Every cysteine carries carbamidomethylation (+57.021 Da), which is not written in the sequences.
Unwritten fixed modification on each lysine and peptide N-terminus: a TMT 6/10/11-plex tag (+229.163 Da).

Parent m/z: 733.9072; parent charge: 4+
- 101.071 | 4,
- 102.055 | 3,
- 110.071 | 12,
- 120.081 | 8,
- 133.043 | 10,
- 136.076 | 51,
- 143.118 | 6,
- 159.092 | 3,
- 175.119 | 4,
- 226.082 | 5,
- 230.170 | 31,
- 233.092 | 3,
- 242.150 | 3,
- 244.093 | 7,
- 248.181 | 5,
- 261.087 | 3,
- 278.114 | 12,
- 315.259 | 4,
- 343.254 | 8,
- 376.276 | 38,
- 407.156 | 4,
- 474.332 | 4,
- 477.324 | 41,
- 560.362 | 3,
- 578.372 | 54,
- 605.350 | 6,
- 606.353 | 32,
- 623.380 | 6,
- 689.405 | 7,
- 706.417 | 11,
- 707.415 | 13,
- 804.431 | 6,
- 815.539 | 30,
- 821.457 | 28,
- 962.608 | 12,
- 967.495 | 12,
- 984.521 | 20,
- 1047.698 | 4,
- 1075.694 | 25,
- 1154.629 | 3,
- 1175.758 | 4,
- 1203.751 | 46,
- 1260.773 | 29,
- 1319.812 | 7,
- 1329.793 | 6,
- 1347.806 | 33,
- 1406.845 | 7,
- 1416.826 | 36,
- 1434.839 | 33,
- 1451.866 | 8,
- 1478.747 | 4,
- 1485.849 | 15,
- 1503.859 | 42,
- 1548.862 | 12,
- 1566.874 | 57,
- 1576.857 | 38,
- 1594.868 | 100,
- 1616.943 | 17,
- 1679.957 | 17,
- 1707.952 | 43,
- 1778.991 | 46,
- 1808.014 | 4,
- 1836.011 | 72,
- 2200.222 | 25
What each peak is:
  376.276 y1
  477.324 y2
  578.372 y3
  707.415 y4
  821.457 y5
  984.521 y6
  1154.629 y8
  343.254 b1
  815.539 b3
  962.608 b4
  1075.694 b5
  1203.751 b6
  1260.773 b7
  1347.806 b8
  1434.839 b9
  1594.868 b10
  1707.952 b11
  1778.991 b12
  1836.011 b13
  560.362 y3-H2O
  689.405 y4-H2O
  804.431 y5-NH3
  967.495 y6-NH3
  1329.793 b8-H2O
  1416.826 b9-H2O
  1576.857 b10-H2O
  315.259 a1
  1047.698 a5
  1175.758 a6
  1319.812 a8
  1406.845 a9
  1566.874 a10
  1679.957 a11
  1808.014 a13
  226.082 internal NE-H2O
  242.150 internal LQ
  244.093 internal NE
  278.114 internal YN
  407.156 internal YNE
  101.071 immonium Q
  102.055 immonium E
  120.081 immonium F
  133.043 immonium C(cam)
  136.076 immonium Y
  230.170 intact tag
Top hit: IKDFLQGSSCIAGIYNETTK, confident, 99%
Explained intensity: 82%
From protein: Desmoplakin (DSP, P15924)
Residues: 2250-2269
Neutral mass: 2931.600 Da
Residues whose order the peaks leave open: K2-D3

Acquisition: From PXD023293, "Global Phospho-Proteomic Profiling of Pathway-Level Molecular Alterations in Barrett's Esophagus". Material from Homo sapiens was analysed. Conditions of this sample: material: esophageal biopsy; multiplexed: Barrett's esophagus, paired adjacent normal and non-Barrett's control biopsies. Digestion enzyme: trypsin. The data come from Q Exactive HF-X. The software merged each recognised isotope cluster into one peak at charge 1.